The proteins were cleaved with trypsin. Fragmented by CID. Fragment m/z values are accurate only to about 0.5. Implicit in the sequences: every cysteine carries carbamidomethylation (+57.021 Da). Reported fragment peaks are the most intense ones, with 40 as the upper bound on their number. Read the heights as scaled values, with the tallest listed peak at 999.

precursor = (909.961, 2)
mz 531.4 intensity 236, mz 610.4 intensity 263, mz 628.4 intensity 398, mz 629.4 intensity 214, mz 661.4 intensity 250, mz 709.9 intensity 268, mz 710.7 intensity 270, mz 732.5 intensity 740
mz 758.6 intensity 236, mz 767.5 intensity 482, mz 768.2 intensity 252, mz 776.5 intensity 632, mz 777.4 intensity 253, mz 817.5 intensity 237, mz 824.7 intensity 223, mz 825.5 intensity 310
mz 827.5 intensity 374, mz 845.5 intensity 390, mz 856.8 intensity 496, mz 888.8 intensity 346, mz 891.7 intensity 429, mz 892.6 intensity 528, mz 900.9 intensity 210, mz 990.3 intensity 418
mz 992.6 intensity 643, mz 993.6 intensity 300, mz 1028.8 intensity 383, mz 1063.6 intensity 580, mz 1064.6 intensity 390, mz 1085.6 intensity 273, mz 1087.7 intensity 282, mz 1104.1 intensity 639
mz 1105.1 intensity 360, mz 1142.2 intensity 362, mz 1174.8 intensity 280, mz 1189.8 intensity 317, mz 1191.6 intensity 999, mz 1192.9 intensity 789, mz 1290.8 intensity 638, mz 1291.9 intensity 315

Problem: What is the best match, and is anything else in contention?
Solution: AVDDKVQAFLALDEER
Confidence: 0.99

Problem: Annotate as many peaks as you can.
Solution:
610.4	b6-18
628.4	b6
629.4	b6 iso1
661.4	y5
709.9	y12^2
732.5	y6
758.6	b14^2 or y13-18^2
767.5	y13^2
827.5	b8
845.5	y7
900.9	precursor-18^2
992.6	y8
993.6	y8 iso1
1063.6	y9
1064.6	y9 iso1
1087.7	b10
1191.6	y10
1290.8	y11
1291.9	y11 iso1